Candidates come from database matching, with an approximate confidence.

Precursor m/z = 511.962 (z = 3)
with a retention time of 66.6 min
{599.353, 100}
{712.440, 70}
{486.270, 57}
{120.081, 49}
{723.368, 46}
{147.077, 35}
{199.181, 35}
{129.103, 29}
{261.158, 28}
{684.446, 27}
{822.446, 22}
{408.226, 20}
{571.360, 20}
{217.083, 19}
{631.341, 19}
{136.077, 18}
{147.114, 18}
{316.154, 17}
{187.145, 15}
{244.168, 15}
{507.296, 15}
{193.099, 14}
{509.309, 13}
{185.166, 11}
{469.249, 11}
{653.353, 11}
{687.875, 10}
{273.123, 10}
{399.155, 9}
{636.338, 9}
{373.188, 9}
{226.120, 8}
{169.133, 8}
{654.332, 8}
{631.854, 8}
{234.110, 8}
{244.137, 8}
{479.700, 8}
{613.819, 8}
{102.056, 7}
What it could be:
* RSIELIVSEVFNK - confident
Modified residues: none; Molecular formula: C69H116N18O21; Calculated monoisotopic mass: 1532.8562 Da; Explained intensity: 66%; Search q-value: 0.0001; Protein's organism: Saccharomyces cerevisiae; Observed mass: 1532.864 Da; Order not shown by the fragments: R1-E4
Annotation:
{599.353, 100} (b(5))
{712.440, 70} (b(6))
{486.270, 57} (b(4))
{120.081, 49} (imm(F))
{723.368, 46} (y(6))
{147.077, 35} (?)
{199.181, 35} (?)
{129.103, 29} (y(1)-H2O)
{261.158, 28} (y(2))
{684.446, 27} (a(6))
{822.446, 22} (y(7))
{408.226, 20} (y(3))
{571.360, 20} (a(5))
{217.083, 19} (internal-SE)
{631.341, 19} (?)
{136.077, 18} (?)
{147.114, 18} (y(1))
{316.154, 17} (internal-VSE)
{187.145, 15} (?)
{244.168, 15} (?)
{507.296, 15} (y(4))
{193.099, 14} (?)
{509.309, 13} (?)
{185.166, 11} (?)
{469.249, 11} (b(4)-NH3)
{653.353, 11} (?)
{687.875, 10} (?)
{273.123, 10} (?)
{399.155, 9} (?)
{636.338, 9} (y(5))
{373.188, 9} (?)
{226.120, 8} (?)
{169.133, 8} (?)
{654.332, 8} (?)
{631.854, 8} (?)
{234.110, 8} (?)
{244.137, 8} (?)
{479.700, 8} (?)
{613.819, 8} (?)
{102.056, 7} (imm(E))

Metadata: Species: Saccharomyces cerevisiae. Sample conditions: material: mitochondria; genotype: fmp40 deletion; method: Orbitrap Exploris 480, DDA positive mode. The proteins had been digested by trypsin. Which fragmentation method? HCD.